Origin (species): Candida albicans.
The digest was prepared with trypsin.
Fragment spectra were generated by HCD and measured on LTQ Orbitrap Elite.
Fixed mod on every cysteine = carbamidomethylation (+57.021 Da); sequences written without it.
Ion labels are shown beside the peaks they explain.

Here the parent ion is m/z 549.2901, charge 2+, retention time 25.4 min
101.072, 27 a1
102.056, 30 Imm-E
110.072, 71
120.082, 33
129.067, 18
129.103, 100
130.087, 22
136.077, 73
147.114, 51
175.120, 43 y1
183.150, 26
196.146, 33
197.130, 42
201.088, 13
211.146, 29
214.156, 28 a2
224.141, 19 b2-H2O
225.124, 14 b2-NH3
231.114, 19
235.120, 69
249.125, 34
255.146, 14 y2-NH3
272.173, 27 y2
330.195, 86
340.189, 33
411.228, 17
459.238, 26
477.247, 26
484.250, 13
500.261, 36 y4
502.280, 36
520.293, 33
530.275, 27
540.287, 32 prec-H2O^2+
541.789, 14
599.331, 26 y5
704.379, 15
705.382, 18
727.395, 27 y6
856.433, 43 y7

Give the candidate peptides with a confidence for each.
QLEQVNNPR 99%

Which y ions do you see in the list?
y1, y2, y4, y5, y6 and y7.

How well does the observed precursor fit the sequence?
Theoretical m/z = 549.2885, thus error = +2.8 ppm.